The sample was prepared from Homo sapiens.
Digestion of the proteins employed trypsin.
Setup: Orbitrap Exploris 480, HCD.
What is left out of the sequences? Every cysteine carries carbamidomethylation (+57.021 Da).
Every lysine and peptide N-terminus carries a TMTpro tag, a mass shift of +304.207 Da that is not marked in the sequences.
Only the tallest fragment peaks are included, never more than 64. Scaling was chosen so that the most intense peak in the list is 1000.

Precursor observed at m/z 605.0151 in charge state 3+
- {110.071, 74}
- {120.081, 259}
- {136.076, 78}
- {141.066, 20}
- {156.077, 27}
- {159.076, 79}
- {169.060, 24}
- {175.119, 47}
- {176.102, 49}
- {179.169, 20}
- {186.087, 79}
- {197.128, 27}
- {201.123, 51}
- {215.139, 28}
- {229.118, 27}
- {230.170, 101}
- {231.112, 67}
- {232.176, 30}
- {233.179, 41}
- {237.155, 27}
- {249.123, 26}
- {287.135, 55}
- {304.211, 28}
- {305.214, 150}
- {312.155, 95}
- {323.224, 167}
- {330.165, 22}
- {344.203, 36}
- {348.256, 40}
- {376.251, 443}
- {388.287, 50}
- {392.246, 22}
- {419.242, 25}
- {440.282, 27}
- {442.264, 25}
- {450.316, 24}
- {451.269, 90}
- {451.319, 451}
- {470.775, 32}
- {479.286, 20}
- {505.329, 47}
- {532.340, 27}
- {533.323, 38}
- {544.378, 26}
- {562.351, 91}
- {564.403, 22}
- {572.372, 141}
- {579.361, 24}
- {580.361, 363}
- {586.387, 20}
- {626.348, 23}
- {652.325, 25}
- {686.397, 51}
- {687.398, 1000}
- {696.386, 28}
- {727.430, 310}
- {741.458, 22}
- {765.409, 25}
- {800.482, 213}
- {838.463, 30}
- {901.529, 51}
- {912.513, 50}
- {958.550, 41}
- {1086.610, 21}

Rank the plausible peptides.
  APVDITGQFEK	secure

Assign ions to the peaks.
ion	m/z
b4	687.398
y1	451.319
b1	376.251
y2	580.361
y3	727.430
imm. F	120.081
b5	800.482
cleaved tag	305.214
b3	572.372
internal PVD	312.155
y2-H2O	562.351
internal TG	159.076
internal GQ	186.087
internal TGQ	287.135
b6	901.529
internal DI-CO	201.123
y5	912.513
b7	958.550
a1	348.256
y4-NH3	838.463
internal IT	215.139
internal DI	229.118
internal PV	197.128
a3	544.378
y4-H2O^2	419.242
internal DIT	330.165
b8	1086.610
internal TG-H2O	141.066